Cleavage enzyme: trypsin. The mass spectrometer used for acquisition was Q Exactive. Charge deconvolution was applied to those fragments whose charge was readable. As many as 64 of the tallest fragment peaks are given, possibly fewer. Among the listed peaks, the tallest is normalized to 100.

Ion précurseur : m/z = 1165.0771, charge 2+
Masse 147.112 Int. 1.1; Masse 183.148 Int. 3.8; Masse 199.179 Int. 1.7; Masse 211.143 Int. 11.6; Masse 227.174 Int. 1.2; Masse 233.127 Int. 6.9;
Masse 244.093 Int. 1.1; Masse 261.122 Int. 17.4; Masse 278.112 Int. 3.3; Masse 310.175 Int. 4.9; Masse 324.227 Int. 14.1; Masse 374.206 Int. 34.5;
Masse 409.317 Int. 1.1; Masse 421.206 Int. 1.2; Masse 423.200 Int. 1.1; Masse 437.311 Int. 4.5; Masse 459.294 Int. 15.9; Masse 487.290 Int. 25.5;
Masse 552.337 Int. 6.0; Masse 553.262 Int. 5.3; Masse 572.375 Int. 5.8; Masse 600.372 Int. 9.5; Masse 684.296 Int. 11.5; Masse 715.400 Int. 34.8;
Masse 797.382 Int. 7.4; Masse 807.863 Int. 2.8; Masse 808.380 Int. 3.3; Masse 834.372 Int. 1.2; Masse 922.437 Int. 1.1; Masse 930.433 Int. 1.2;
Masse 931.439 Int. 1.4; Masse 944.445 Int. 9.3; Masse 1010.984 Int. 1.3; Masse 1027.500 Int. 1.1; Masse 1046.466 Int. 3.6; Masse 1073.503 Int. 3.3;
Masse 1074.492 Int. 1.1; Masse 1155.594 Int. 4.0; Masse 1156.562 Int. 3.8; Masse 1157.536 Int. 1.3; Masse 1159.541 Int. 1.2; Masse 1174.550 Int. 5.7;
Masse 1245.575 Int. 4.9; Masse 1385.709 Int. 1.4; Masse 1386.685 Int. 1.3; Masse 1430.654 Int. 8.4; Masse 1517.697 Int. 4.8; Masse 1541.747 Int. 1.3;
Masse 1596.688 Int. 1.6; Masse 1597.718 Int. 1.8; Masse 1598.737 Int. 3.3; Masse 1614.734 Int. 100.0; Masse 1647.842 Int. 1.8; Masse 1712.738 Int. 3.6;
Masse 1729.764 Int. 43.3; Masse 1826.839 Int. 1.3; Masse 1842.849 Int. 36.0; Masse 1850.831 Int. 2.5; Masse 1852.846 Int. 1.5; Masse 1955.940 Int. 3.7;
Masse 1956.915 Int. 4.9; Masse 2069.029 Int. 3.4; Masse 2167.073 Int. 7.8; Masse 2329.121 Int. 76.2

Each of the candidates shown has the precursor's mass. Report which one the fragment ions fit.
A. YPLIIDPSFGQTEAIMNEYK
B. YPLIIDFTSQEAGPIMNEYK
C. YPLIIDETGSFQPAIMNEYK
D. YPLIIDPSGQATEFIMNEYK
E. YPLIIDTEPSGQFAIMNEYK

D, peptide YPLIIDPSGQATEFIMNEYK.

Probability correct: 99%
Peaks accounted for: 147.112 [y1]; 183.148 [internal PL-CO]; 199.179 [internal LI-CO]; 211.143 [internal PL]; 227.174 [internal LI]; 233.127 [a2]; 244.093 [internal NE]; 261.122 [b2]; 310.175 [y2]; 324.227 [internal PLI]; 374.206 [b3]; 421.206 [y3-H2O]; 437.311 [internal PLII]; 459.294 [a4]; 487.290 [b4]; 552.337 [internal PLIID]; 553.262 [y4]; 572.375 [a5]; 600.372 [b5]; 684.296 [y5]; 715.400 [b6]; 797.382 [y6]; 807.863 [y14^2+]; 944.445 [y7]; 1073.503 [y8]; 1155.594 [b11]; 1156.562 [parent-NH3^2+]; 1174.550 [y9]; 1245.575 [y10]; 1430.654 [y12]; 1517.697 [y13]; 1597.718 [y14-NH3]; 1614.734 [y14]; 1712.738 [y15-NH3]; 1729.764 [y15]; 1842.849 [y16]; 1955.940 [y17]; 2069.029 [y18]; 2329.121 [parent]